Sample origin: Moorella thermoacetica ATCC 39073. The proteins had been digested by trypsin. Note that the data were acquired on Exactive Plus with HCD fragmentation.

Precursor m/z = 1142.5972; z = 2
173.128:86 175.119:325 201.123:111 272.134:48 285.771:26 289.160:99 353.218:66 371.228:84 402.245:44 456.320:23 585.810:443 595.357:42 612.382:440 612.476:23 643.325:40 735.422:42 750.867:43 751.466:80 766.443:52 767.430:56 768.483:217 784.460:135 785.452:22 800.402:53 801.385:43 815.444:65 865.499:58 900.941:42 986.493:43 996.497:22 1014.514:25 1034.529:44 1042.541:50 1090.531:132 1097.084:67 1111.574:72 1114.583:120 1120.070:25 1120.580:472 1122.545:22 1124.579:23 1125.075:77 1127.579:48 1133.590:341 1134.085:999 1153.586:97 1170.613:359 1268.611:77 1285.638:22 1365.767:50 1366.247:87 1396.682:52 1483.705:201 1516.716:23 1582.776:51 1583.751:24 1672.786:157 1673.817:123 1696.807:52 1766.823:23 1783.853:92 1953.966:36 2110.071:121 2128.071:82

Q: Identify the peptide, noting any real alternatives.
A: TVLGLSNVSQNC[Carbamidomethyl]ENRPLINR
Assignment confidence: confident

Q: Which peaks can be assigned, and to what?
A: 175.119 (y1), 289.160 (y2), 402.245 (y3), 612.382 (y5), 768.483 (y6), 1285.638 (y10), 643.325 (y10 2+), 750.867 (y12 2+), 800.402 (y13 2+), 900.941 (y15 2+), 1042.541 (y18 2+), 201.123 (b2), 371.228 (b4), 784.460 (b8), 1516.716 (b14), 1672.786 (b15), 2110.071 (b19), 272.134 (y2-NH3), 595.357 (y5-NH3), 865.499 (y7-NH3), 1153.586 (y9-H2O), 1268.611 (y10-NH3), 1396.682 (y11-NH3), 1483.705 (y12-NH3), 1582.776 (y13-NH3), 1696.807 (y14-NH3), 1783.853 (y15-NH3), 1953.966 (y17-NH3), 353.218 (b4-H2O), 766.443 (b8-H2O), 767.430 (b8-NH3), 173.128 (a2), 1133.590 (parent-H2O 2+), 1134.085 (parent-NH3 2+)

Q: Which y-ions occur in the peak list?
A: y1, y2, y3, y5, y6, y10, y12, y13, y15 and y18.

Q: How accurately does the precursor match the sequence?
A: Calculation gives m/z 1142.5950, hence an error of +2.0 ppm.